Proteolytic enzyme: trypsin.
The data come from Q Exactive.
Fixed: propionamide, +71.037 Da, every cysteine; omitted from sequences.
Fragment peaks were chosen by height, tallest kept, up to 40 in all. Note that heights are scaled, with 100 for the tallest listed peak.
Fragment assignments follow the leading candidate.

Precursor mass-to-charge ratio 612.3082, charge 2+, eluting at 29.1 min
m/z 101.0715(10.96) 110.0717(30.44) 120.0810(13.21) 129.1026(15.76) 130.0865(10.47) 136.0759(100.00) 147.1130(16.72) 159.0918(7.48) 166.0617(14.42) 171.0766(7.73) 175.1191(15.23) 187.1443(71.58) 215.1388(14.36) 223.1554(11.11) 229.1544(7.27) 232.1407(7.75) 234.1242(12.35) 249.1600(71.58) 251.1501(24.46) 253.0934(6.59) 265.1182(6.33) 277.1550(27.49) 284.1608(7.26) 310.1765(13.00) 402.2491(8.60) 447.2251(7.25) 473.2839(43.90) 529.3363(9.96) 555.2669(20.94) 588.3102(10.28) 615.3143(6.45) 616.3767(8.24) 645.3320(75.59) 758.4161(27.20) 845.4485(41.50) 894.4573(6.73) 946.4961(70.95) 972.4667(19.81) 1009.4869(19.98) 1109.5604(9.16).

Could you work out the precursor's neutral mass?
Take the m/z, subtract 1.00728, multiply what remains by 2, and you get 1222.602 Da.

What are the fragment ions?
* 147.1130 = y1 +K
* 529.3363 = y5
* 894.4573 = y8 +YDS
* 1009.4869 = y9 +D
* 215.1388 = b2 +TL
* 129.1026 = y1-18
* 130.0865 = y1-17
* 187.1443 = a2
* 136.0759 = imm(Y)

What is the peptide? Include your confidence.
TLDYDSPLATK
Estimated probability: 90%
Further peaks fit a co-eluting peptide: LYTSLGDAAVGR [z=2] - y1 175.1191, y2 232.1407, b2 277.1550, y4 402.2491, y5 473.2839, y6 588.3102, y7 645.3320, y8 758.4161, y9 845.4485, y10 946.4961, y11 1109.5604